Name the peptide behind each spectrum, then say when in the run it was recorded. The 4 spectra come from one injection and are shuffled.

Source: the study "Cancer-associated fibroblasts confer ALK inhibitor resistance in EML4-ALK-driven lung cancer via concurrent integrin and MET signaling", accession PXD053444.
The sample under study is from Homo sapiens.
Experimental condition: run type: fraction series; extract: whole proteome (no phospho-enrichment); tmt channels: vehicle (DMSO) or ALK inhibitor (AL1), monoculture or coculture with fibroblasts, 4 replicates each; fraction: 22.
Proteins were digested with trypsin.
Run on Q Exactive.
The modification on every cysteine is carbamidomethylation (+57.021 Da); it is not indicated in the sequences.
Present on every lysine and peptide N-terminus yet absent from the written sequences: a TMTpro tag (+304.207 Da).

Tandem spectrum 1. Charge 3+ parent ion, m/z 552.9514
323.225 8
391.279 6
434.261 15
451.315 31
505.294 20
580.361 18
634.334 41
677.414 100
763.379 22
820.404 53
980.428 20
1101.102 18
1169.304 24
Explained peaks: y3 677.414, b5 820.404, b3 634.334, y1 451.315, b4 763.379, b6 980.428, b2 505.294, y2 580.361, b1 434.261
Candidates:
  EAEEGCPEK, secure
RT: 33.0 min

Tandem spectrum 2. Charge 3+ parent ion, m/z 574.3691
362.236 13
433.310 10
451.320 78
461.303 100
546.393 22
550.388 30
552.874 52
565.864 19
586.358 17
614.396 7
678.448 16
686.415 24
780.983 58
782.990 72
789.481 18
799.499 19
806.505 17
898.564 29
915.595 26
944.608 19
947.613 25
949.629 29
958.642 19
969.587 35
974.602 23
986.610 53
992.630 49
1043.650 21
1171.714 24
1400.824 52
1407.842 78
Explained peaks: y1 451.320, y2 550.388, b5-NH3 898.564, b5 915.595, b3-NH3 686.415, b7 1171.714, b6 1043.650, b4-NH3 799.499, y4-NH3 789.481, y4 806.505, b7²⁺ 586.358, y3 678.448, y1-H2O 433.310
Candidates:
  IREIVQQVK, secure
RT: 50.4 min

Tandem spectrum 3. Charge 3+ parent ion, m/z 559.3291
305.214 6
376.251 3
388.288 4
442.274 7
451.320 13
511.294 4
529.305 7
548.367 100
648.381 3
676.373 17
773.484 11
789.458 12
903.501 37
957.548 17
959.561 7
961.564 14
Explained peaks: y2 548.367, b5 903.501, b3 676.373, y1 451.320, b4 789.458, y4 773.484, b2 529.305, b1 442.274, cleaved tag 305.214, b2-H2O 511.294, a3 648.381
Candidates:
  HSFINPQPK, secure
RT: 38.5 min

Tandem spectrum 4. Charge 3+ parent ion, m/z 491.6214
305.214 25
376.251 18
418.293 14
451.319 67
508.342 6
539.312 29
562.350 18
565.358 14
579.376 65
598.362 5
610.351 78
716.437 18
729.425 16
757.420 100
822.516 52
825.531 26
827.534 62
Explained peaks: b4 757.420, b3 610.351, y1 451.319, y2 579.376, b2 539.312, cleaved tag 305.214, y3 716.437, y2-NH3 562.350, b1 376.251, a4 729.425
Candidates:
  AYAFHQK, secure
RT: 36.1 min